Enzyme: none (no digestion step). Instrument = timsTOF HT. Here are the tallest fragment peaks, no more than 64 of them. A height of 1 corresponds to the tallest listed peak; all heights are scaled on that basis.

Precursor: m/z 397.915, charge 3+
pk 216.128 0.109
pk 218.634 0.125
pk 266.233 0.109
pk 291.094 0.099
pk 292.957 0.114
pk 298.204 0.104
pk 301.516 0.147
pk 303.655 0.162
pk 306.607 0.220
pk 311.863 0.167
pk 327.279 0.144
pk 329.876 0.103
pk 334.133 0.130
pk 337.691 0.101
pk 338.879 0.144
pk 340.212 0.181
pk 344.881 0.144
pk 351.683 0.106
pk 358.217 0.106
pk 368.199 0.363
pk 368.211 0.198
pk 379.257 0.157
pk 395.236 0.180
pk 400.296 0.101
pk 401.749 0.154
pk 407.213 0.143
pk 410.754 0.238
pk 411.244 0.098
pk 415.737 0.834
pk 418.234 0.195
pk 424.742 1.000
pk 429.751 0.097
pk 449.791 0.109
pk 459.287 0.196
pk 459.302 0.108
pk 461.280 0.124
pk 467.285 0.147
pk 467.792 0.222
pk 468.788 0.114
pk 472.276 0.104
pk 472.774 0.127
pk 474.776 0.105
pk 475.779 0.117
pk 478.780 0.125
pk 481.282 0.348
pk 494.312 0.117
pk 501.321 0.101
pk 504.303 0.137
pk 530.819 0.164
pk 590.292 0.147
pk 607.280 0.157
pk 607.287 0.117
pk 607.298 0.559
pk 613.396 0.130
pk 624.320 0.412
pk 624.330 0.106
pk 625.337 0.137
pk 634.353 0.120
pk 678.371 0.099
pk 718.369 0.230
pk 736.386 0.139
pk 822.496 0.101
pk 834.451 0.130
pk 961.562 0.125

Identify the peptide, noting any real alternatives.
{"RPSHEKLLVL": 0.95}

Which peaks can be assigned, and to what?
ion	m/z
b7++	424.742
b7-H2O++	415.737
b5+	607.298
b6++	368.199
b8++	481.282
b6-NH3+	718.369
b9++	530.819
b8-NH3++	472.774
b8+	961.562
y8-NH3++	461.280
b8-H2O++	472.276

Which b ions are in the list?
b5, b6, b7, b8 and b9.

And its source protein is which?
Iodotyrosine deiodinase 1 (Iyd, Q9DCX8), residues 249 to 258.

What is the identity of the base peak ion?
Identity of m/z 424.742: b7++ - the first 7 residues (RPSHEKL), charge 2+.